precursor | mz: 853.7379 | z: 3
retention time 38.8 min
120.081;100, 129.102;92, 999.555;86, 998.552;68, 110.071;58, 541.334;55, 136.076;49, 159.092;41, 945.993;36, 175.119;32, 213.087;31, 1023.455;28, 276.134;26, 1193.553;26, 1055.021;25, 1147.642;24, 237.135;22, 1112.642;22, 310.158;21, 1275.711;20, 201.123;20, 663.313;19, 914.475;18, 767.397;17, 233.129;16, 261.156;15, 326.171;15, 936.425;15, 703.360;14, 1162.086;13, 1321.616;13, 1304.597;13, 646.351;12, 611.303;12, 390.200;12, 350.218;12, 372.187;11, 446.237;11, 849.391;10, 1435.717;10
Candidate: FQSVTNTMESIQGLSSWC(cam)IENK
Assignment confidence: 90%
Monoisotopic mass: 2558.1781 Da; Precursor mass error: +5.4 ppm; Share of listed intensity explained: 37%; Backbone bonds with an ion: 9 of 21; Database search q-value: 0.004; Source protein: Regulation of nuclear pre-mRNA domain-containing protein 2 (RPRD2, Q5VT52); Residues: 31-52; Measured neutral mass: 2558.192 Da
Peak annotations: {"120.081": "immonium F", "129.102": "y1-H2O", "159.092": "immonium W", "261.156": "y2", "276.134": "b2", "372.187": "y3-H2O", "390.200": "y3", "663.313": "y5", "849.391": "y6", "936.425": "y7", "1023.455": "y8", "1193.553": "y10", "1304.597": "y11-NH3", "1321.616": "y11"}

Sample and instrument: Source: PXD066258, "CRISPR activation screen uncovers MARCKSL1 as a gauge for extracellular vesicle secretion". Sample: Homo sapiens. Protein digestion was performed with trypsin. Fragmentation by HCD.